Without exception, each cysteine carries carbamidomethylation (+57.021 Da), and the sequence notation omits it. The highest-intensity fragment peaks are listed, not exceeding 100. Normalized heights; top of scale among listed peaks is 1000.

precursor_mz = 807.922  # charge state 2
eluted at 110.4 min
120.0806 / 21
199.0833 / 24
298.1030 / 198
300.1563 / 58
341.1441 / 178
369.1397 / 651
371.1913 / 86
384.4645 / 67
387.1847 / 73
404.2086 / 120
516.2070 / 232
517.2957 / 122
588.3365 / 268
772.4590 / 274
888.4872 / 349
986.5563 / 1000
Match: (pyro)-QDAAFLVDLAALQEK (confidence 0.99)
PTMs: cyclisation to pyroglutamate on the N-terminus | Molecular formula: C73H115N17O24 | Calculated monoisotopic mass: 1613.8301 Da | Bond coverage: 8 of 14 | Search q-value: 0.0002 | From protein: ACT domain-containing protein (CHLRE_18g749447v5, A0A2K3CNJ5) | Observed mass: 1613.829 Da | Order not fixed by the main ion series: Q1-A3, V7-D8, L9-A10, Q13-K15
Assigned peaks: imm F (120.0806), b3 (298.1030), DLA internal (300.1563), a4 (341.1441), b4 (369.1397), LQE internal (371.1913), y3-NH3 (387.1847), y3 (404.2086), b5 (516.2070), y4 (517.2957), y5 (588.3365), y7 (772.4590), y9 (986.5563)

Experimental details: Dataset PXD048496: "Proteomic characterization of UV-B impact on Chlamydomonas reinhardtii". The biological source of the sample is Chlamydomonas reinhardtii. Sample conditions: material: cells, membrane-enriched pellet; treatment: UV-B; time: 16 h; medium: High Salt Medium. The proteins underwent trypsin digestion. The instrument in this experiment was Q Exactive HF.